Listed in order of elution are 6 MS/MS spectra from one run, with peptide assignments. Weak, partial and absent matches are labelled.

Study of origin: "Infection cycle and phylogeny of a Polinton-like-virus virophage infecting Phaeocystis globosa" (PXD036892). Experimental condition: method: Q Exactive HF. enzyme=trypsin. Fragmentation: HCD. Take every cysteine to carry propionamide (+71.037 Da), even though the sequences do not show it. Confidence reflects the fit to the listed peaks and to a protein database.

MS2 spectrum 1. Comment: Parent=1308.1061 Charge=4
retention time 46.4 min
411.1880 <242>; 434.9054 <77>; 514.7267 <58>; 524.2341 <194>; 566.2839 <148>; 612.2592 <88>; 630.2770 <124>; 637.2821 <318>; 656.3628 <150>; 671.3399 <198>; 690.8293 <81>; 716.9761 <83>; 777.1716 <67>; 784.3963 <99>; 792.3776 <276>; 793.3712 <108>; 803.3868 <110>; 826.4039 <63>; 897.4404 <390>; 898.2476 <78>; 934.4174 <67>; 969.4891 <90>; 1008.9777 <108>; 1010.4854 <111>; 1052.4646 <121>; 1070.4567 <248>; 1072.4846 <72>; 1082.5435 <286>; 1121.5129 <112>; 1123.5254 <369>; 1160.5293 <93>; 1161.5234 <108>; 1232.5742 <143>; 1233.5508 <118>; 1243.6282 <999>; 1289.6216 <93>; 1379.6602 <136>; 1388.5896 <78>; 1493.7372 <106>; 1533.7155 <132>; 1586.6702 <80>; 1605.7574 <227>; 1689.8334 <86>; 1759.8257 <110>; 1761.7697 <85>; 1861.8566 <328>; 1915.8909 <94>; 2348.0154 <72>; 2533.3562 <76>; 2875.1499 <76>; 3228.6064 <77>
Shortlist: unidentified

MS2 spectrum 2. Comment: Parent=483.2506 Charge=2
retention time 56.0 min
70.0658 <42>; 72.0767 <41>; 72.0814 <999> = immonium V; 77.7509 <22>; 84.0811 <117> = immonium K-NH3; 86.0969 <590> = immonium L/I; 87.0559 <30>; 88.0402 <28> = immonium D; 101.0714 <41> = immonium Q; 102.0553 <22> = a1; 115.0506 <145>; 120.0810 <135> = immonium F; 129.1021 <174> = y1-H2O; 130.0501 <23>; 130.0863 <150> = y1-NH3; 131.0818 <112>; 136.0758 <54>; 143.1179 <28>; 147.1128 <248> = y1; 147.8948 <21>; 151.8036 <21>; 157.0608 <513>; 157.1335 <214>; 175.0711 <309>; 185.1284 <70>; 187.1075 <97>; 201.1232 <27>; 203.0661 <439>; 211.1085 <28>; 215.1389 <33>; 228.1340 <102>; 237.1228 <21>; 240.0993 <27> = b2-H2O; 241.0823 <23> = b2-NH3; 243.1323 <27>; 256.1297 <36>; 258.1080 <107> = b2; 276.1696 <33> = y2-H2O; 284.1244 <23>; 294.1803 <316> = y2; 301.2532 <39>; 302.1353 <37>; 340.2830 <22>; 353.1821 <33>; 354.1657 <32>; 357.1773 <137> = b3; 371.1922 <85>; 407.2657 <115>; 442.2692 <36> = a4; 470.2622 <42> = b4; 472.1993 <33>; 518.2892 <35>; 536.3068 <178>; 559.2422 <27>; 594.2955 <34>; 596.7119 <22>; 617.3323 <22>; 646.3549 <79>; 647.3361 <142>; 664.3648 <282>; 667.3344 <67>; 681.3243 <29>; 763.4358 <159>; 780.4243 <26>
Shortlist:
  EQVLSDFK: weak

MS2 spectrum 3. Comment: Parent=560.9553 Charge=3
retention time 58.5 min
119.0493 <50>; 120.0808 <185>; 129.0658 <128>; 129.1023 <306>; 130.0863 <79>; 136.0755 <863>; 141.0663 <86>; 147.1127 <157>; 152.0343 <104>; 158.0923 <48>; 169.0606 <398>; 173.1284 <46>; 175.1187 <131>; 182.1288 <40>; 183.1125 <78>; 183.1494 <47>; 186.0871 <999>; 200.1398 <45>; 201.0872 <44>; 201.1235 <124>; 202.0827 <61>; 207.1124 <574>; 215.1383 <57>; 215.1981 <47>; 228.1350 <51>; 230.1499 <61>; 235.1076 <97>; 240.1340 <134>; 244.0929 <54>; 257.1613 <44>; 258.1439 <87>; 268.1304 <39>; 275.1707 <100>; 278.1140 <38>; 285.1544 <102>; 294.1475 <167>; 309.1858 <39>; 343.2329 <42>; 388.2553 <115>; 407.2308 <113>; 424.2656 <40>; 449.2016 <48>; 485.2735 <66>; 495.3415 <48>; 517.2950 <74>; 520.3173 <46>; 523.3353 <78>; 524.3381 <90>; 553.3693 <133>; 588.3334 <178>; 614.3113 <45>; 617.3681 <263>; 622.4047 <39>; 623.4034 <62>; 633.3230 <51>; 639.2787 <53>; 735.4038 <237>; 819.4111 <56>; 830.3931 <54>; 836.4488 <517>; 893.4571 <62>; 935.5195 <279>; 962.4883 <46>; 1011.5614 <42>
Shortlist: none found

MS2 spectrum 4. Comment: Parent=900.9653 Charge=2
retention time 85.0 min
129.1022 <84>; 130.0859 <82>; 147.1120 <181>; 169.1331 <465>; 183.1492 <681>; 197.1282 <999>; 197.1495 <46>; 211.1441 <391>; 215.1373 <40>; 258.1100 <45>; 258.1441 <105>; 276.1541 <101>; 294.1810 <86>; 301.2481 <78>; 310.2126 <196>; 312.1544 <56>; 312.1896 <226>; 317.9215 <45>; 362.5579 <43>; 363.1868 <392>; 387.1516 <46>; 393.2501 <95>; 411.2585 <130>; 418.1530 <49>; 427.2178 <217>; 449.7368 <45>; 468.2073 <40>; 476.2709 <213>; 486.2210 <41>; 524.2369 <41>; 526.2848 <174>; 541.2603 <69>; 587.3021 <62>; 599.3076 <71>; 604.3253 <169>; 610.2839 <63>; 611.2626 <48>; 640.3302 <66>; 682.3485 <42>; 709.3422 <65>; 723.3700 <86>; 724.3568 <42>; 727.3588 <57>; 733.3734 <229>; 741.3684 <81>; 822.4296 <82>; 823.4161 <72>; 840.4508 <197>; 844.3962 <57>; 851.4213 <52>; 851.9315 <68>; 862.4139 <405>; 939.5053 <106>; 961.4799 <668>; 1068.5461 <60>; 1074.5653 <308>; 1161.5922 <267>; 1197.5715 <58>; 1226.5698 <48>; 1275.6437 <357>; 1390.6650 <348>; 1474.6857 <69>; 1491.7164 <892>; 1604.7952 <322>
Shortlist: not identified

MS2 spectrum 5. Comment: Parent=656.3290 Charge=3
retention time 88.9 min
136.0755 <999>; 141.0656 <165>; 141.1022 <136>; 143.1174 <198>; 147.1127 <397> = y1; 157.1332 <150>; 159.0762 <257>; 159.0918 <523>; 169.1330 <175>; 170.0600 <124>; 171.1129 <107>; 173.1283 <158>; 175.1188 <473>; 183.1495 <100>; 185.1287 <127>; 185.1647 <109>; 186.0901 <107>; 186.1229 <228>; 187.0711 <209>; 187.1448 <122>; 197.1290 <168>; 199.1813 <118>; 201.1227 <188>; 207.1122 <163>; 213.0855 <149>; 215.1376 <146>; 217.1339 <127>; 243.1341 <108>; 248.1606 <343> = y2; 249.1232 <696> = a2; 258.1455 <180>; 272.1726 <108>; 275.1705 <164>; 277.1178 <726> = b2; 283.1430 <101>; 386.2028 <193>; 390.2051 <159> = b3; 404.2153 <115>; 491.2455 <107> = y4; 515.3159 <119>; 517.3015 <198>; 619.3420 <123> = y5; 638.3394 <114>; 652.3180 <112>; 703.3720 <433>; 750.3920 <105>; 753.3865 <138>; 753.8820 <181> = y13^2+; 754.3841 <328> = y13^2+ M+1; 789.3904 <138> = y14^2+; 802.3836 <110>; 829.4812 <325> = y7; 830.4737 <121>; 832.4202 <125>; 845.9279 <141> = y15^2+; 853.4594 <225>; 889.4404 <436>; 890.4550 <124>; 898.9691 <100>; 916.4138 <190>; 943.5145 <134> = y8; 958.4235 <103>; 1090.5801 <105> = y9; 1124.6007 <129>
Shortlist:
  FEIATGEEFNPIKQDTK: very strong
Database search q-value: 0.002

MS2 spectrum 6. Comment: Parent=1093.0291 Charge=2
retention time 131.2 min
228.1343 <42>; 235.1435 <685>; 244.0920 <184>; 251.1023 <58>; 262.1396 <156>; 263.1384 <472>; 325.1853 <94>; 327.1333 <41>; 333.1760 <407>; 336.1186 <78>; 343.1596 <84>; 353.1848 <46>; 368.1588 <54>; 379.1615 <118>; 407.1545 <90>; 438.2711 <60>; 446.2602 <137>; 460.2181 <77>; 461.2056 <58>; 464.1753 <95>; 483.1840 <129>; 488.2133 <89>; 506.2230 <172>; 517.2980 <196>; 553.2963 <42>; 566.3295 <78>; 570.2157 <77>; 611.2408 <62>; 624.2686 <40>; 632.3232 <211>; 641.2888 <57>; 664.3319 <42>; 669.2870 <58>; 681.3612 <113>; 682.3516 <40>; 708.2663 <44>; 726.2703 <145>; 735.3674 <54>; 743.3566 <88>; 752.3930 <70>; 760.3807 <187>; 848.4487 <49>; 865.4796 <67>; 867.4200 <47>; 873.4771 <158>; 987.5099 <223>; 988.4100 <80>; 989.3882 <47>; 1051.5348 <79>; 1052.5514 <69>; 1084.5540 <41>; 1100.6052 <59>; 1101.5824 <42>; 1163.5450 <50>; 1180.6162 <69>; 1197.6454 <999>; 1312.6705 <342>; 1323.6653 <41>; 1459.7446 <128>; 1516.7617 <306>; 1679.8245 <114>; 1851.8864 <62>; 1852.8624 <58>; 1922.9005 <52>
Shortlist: unknown